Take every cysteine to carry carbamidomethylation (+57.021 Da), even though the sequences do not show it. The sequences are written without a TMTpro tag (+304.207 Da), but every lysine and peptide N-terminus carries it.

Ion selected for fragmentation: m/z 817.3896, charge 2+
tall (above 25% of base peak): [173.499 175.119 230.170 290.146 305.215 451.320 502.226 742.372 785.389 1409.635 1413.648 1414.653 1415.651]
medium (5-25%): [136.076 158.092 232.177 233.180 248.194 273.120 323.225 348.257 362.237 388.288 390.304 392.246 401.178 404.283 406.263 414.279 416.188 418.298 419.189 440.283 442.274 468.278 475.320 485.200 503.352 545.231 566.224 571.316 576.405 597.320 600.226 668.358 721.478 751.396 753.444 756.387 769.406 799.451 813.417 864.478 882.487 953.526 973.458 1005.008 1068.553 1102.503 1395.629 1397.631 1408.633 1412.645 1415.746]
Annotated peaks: y1 +R (175.119), y2 +D (290.146), y3 +E (419.189), y4 +M[+15.9949] (566.224), b1 +Y (468.278), b2 +E (597.320), b3 +A (668.358), b4 +T (769.406), b5 +I (882.487), b6 +A (953.526), b7 +D (1068.553), y1-NH3 (158.092), y2-NH3 (273.120), y3-H2O (401.178), y4-CH4SO (502.226), y9-CH4SO (973.458), y10-CH4SO (1102.503), b4-H2O (751.396), b5-H2O (864.478), a1 (440.283), p-CH4SO^2 (785.389), imm. Y (136.076), whole tag (305.215)
Rank 1: YEATIADM[+15.9949]EDR
Assignment confidence: firm
PTMs: oxidation on M8
Elemental formula: C62[13C]7H109N15[15N]2O26S
Error: +1.3 ppm
Residues the ladder does not order: none

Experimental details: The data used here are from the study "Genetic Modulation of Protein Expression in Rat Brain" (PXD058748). Species sampled: Rattus norvegicus. Conditions of this sample: material: whole brain. Digested with trypsin. For these measurements the instrument was Orbitrap Fusion and fragmentation was done by HCD.